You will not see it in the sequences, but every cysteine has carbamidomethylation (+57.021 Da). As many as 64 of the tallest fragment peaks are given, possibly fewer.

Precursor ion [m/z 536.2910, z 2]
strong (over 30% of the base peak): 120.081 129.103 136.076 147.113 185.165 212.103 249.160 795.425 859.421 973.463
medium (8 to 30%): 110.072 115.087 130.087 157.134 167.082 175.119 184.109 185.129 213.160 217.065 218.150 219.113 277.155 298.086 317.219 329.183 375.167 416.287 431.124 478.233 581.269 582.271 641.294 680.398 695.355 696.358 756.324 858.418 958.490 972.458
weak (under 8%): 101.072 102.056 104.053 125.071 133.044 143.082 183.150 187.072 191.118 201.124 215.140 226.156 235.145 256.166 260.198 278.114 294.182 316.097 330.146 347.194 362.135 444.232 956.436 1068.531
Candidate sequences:
  LYDTYVGIK 0.99
PTMs: none
Calculated monoisotopic mass: 1070.5648 Da
Mass error: +2.5 ppm
Matched intensity: 33%
Protein: Uncharacterized protein LOC116291263 (LOC116291263, A0A6P8HH42)
Residues the ladder does not order: T4-Y5
Labelled peaks: imm. Y = 136.076, y1-H2O = 129.103, a2 = 249.160, y1 = 147.113, y7 = 795.425, y1-NH3 = 130.087, y3 = 317.219, y8 = 958.490, y6 = 680.398, b2 = 277.155, y4 = 416.287, y2 = 260.198

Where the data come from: The sample analysed here came from Actinia fragacea. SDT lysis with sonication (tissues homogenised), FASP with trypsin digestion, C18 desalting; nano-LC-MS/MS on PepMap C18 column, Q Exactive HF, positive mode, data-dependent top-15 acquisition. Sample conditions: extract: SDT buffer protein extract, trypsin digest. The proteins were cleaved with trypsin. MS instrument: Q Exactive HF | fragmentation: HCD.